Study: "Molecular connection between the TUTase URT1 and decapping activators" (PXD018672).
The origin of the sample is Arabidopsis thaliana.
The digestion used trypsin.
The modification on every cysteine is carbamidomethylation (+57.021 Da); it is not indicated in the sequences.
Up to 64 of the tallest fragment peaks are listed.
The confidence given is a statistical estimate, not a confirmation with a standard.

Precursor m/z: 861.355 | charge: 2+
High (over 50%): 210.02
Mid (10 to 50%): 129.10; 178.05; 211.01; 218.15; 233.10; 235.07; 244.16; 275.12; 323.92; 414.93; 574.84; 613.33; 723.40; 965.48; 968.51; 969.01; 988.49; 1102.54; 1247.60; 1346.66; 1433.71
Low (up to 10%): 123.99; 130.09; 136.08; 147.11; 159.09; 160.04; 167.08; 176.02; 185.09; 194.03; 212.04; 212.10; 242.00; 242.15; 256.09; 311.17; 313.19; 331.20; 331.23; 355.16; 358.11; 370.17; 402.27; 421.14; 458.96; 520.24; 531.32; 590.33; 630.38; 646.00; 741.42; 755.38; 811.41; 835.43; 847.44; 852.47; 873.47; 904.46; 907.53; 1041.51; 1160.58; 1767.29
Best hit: EMDDENDDQVEALAK
Match confidence: 90%
Modifications: none; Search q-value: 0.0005; Precursor neutral mass: 1720.695 Da
Marked peaks:
- y1-H2O, 129.10
- y1-NH3, 130.09
- y1, 147.11
- y2, 218.15
- a2, 233.10
- y3, 331.23
- b3-H2O, 358.11
- y4, 402.27
- y5, 531.32
- y6, 630.38
- y7-NH3, 741.42
- y8, 873.47
- y9, 988.49
- y10, 1102.54